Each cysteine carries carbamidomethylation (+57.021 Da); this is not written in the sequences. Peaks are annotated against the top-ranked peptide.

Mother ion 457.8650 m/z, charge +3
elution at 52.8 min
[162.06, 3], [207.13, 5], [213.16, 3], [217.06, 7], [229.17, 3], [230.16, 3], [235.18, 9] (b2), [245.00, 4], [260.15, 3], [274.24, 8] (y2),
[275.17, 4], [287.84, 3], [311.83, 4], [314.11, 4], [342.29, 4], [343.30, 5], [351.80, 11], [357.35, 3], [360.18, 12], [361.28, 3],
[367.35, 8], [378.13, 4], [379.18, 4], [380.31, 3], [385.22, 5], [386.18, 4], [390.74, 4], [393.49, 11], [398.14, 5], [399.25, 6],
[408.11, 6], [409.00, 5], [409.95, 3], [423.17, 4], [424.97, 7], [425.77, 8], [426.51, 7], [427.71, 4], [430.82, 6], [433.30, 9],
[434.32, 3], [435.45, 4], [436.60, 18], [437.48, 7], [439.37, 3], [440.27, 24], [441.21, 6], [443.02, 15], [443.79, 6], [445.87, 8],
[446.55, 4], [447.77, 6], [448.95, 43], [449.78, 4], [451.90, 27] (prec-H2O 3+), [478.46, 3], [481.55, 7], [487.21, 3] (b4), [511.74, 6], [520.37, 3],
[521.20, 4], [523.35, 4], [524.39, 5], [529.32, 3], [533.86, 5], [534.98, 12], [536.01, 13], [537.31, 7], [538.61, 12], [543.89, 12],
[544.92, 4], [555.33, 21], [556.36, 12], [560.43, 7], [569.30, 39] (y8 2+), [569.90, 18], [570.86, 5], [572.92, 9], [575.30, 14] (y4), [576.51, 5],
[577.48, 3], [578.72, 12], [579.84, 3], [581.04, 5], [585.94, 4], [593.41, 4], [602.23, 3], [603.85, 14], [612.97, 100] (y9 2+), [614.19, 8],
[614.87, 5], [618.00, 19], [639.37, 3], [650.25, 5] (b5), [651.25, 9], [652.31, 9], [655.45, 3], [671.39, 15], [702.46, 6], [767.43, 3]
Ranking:
- FSDHYM(ox)DWVR (almost certain)
Mods: oxidation on M6
Molecular formula: C62H82N16O18S
Monoisotopic mass: 1370.5714 Da
Mass error: +1.3 ppm
Matched intensity: 24%
Bond coverage: 6 of 9
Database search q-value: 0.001
From protein: Immunoglobulin heavy variable 3-72 (IGHV3-72, A0A0B4J1Y9)
Protein positions: 48-57
Measured neutral mass: 1370.573 Da
Residues the ladder does not order: D3-H4, D7-W8, V9-R10

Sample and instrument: The sample was taken from Homo sapiens. Conditions of this sample: method: Orbitrap Fusion Lumos, trypsin digest, CID. Digestion protease: trypsin. Peptides were fragmented with CID. Fragment m/z values are accurate only to about 0.5.